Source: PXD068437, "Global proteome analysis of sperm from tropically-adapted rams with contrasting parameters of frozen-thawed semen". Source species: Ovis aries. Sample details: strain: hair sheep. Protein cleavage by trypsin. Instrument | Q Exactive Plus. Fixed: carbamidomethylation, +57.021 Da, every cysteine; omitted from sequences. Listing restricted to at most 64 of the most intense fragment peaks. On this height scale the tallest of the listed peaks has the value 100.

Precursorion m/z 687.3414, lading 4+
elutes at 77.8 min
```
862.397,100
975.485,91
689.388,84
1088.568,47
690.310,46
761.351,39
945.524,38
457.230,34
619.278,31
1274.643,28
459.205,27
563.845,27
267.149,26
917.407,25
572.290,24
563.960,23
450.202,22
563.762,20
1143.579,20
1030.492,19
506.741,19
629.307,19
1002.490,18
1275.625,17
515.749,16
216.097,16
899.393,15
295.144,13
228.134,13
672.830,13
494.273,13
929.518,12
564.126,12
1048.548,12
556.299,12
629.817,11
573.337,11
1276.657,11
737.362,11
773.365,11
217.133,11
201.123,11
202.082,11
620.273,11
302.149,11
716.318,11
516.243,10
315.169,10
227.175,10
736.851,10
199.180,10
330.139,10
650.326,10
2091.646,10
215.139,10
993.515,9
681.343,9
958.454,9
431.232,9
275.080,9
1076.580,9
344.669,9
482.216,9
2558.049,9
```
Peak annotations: 482.22: y3, 619.28: y4, 690.31: y5, 761.35: y6, 862.40: y7, 975.49: y8, 1088.57: y9, 1274.64: y10, 457.23: b3, 556.30: b4, 716.32: b5, 773.37: b6, 917.41: b8, 459.21: b8++, 1030.49: b9, 515.75: b9++, 1143.58: b10, 572.29: b10++, 629.31: b11++, 672.83: b12++, 736.85: b13++, 993.52: b17++, 958.45: y8-NH3, 899.39: b8-H2O, 450.20: b8-H2O++, 506.74: b9-H2O++, 1002.49: a9, 199.18: internal LL-CO, 201.12: internal SL, 202.08: internal NS, 215.14: internal LT, 216.10: internal SQ, 227.18: internal LL, 228.13: internal LN, 275.08: internal CGG, 330.14: internal NSQ
Top hit: RYHVCGGSLLNSQWLLTAAHCFR [near certain, 99%]
PTMs: only the fixed ones; Bond coverage: 17 of 22; Observed mass: 2745.336 Da